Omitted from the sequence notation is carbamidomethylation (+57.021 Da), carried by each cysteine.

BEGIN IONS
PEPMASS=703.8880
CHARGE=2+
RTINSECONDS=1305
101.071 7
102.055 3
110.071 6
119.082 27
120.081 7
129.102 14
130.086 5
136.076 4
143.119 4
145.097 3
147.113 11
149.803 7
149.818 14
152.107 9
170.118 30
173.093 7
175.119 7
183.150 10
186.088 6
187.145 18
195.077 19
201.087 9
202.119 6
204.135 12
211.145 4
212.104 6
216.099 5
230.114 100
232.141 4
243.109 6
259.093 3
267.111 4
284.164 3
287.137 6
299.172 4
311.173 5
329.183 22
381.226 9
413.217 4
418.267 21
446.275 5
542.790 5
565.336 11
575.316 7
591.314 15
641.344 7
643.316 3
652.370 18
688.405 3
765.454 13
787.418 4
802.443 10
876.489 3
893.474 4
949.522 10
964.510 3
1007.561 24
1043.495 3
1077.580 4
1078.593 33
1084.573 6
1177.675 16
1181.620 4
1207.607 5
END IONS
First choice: TQVAGGQLSFK(hib)GK (0.90)
PTMs: hydroxyisobutyrylation on K11
Elemental formula: C62H103N17O20
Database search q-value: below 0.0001
Source protein: Ran GTPase-activating protein 1 (Rangap1, P46061)
Neutral mass: 1405.761 Da
Identified fragments: 147.113 (y1) | 204.135 (y2) | 418.267 (y3) | 565.336 (y4) | 652.370 (y5) | 765.454 (y6) | 1007.561 (y9) | 1078.593 (y10) | 230.114 (b2) | 329.183 (b3) | 129.102 (y1-H2O) | 130.086 (y1-NH3) | 876.489 (y7-NH3) | 212.104 (b2-H2O) | 311.173 (b3-H2O) | 202.119 (a2) | 186.088 (int. GQ) | 243.109 (int. GGQ) | 299.172 (int. QVA) | 101.071 (imm(Q)) | 120.081 (imm(F))

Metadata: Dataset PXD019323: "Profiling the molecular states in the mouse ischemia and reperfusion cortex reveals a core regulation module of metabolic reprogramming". The sample is from Mus musculus. Digestion: trypsin. Precursors were fragmented using HCD; instrument: Q Exactive Plus.